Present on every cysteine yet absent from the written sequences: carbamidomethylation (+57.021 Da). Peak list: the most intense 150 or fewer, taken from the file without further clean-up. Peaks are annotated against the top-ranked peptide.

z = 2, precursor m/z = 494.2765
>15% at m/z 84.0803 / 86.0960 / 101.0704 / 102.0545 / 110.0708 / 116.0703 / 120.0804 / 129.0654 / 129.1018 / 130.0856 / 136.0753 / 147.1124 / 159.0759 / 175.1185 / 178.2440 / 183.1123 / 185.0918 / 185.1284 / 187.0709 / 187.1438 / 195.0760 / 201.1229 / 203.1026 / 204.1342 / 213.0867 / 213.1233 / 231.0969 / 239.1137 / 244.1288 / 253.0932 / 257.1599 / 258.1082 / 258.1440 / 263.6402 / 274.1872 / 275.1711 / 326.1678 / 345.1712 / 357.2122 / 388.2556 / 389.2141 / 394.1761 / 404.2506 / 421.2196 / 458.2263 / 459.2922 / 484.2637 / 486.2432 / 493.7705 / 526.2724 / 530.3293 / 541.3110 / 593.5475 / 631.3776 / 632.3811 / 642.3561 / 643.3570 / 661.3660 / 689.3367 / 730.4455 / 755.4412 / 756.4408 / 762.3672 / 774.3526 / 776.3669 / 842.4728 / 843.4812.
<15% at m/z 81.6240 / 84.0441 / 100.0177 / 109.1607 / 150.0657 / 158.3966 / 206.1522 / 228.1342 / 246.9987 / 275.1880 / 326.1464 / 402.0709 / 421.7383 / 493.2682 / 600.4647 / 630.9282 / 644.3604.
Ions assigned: 147.1124 is y(1)+ +K, 275.1711 is y(2)+ +Q, 388.2556 is y(3)+ +I, 459.2922 is y(4)+ +A, 530.3293 is y(5)+ +A, 631.3776 is y(6)+ +T, 730.4455 is y(7)+ +V, 129.0654 is b(2)+ +AG, 258.1082 is b(3)+ +E, 458.2263 is b(5)+ +VT, 129.1018 is y(1)-H2O+, 130.0856 is y(1)-NH3+, 257.1599 is y(2)-H2O+, 258.1440 is y(2)-NH3+, 357.2122 is y(7)-NH3++, 421.7383 is y(8)-NH3++, 101.0704 is a(2)+, 244.1288 is internal TAA, 84.0441 is Imm-E-H2O, 84.0803 is Imm-K-NH3, 86.0960 is Imm-L/I, 102.0545 is Imm-E, 632.3811 is y(6)+ iso1
Assignment: AGEVTAAIQK
Assignment confidence: 0.99
Modifications: none | Formula: C42H74N12O15 | Calculated mass: 986.5397 Da | Precursor error: -1.2 ppm | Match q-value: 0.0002 | Organism: Prevotella intermedia | Neutral mass: 986.538 Da | Order not fixed by the main ion series: A1-G2

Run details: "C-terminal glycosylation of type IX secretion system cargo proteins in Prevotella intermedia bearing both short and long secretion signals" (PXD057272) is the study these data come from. The sample is from Prevotella intermedia ATCC 25611 = DSM 20706. Sample conditions: strain: ATCC 25611; medium: brain-heart infusion and tryptic soy broth with hemin, vitamin K and cysteine; time: 24 h growth. Peptides were generated by digestion with trypsin. The instrument was Orbitrap Fusion Lumos.